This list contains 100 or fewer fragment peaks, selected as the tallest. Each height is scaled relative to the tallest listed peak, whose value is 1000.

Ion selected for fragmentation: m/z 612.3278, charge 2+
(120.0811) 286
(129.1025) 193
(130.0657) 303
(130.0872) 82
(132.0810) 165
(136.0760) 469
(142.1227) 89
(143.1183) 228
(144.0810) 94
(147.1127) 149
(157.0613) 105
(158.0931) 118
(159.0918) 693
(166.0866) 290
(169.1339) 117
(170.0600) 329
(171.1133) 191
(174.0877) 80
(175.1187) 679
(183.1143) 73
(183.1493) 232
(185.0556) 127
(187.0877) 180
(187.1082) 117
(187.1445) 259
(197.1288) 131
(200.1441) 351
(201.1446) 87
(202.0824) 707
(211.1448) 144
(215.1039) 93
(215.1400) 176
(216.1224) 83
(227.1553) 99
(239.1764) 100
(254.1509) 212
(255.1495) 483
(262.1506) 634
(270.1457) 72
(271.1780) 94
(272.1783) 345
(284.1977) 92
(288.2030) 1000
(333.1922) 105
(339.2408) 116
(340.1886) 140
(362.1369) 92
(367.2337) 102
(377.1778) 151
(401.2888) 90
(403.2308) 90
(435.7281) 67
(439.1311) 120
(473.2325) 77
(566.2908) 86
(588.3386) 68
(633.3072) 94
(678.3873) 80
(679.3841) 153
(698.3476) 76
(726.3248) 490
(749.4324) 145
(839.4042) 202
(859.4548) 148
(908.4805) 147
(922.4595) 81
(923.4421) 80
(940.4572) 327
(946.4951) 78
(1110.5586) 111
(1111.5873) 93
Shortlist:
#1 LGLTIC[+57.0215]YDLR [0.99]
Chemical formula: C54H90N14O16S
Precursor error: +2.5 ppm
Explained intensity: 31%
Backbone bonds with an ion: 9 of 9
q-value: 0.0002
Species: Proteus mirabilis
Measured neutral mass: 1222.641 Da
Peak assignments:
y1+	175.1187
y2+	288.2030
y3+	403.2308
y4+	566.2908
y5+	726.3248
y6+	839.4042
y7+	940.4572
y9+	1110.5586
b2+	171.1133
b3+	284.1977
y1-NH3+	158.0931
y2-NH3+	271.1780
b4-H2O+	367.2337
a2+	143.1183
C[+57.0215]YD internal	439.1311
immonium Y	136.0760

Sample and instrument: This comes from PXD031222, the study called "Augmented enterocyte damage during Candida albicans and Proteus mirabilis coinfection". The study's record names Candida albicans and Proteus mirabilis HI4320. Proteolysis: trypsin. The instrument in this experiment was Q Exactive HF.